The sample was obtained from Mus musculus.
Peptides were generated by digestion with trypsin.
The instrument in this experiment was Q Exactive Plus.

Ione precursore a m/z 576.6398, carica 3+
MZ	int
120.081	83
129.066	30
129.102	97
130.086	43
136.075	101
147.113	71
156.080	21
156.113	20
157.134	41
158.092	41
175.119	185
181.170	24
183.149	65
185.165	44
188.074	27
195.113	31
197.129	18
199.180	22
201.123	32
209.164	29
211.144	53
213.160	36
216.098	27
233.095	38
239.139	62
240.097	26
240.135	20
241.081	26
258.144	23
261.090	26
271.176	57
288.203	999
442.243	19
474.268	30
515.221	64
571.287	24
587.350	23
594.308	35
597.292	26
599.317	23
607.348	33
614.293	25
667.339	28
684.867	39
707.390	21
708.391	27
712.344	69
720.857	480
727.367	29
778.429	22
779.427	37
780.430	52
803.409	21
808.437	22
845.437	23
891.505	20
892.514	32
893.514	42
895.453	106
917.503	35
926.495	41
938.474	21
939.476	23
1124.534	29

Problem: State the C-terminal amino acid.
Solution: It is arginine (R).

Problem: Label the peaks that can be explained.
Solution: [(175.119, "y1 +R"), (288.203, "y2 +L"), (474.268, "y4 +AD"), (587.350, "y5 +L"), (845.437, "y7 +EE"), (607.348, "y10^2+ +VLR"), (515.221, "b4"), (614.293, "b5 +V"), (727.367, "b6 +L"), (442.243, "b7^2+ +R"), (571.287, "b9^2+ +EE"), (720.857, "b12^2+ +LAD"), (158.092, "y1-NH3"), (271.176, "y2-NH3"), (1124.534, "b9-NH3"), (712.344, "b12-NH3^2+"), (216.098, "a2"), (185.165, "internal VL-CO"), (213.160, "internal VL")]

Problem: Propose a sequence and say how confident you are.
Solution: NERDVLREELADLR
Confidence in the match: 0.99
Competing matches: none close

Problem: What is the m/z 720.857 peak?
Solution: Assignment for m/z 720.857: b12^2+, i.e. the first 12 residues (NERDVLREELAD), charge 2+.

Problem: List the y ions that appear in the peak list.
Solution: y1, y2, y4, y5, y7 and y10.

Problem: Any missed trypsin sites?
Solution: Uncut after R3 and R7; total 2.

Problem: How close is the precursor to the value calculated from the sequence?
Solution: +0.8 ppm, based on a calculated m/z of 576.6393.